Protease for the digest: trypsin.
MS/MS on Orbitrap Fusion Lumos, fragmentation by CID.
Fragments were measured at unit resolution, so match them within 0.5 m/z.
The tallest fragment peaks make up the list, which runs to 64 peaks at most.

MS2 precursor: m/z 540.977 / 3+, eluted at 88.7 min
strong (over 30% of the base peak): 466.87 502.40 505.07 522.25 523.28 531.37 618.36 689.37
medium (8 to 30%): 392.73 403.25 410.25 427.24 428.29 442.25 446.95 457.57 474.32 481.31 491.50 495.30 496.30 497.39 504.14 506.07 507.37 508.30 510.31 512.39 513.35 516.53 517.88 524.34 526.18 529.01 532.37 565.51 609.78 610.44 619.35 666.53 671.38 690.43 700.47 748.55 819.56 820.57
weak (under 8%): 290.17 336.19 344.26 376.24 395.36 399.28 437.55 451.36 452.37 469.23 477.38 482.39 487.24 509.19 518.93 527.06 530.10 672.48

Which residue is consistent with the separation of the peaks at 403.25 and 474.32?
A gap of 71.07 fits alanine (A), residue mass 71.04.

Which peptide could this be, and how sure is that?
[TMT6plex]-LYLEAIASGALDR
Reliability: confident
Alternatives: none

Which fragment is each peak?
502.40	b7++
531.37	y5+
466.87	b6++
618.36	y6+
689.37	y7+
819.56	b5+
565.51	b9-H2O++
532.37	y5+ M+1
666.53	b11++
403.25	y3+
474.32	y4+
748.55	b4+
820.57	b5+ M+1
690.43	y7+ M+1
336.19	y7-H2O++
290.17	y2+
437.55	y9++

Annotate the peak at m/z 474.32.
The identity of the m/z 474.32 peak is y4+: the last 4 residues (ALDR), charge 1+.

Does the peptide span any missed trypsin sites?
Zero.

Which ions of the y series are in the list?
y2, y3, y4, y5, y6, y7 and y9.

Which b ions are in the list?
b4, b5, b6, b7 and b11.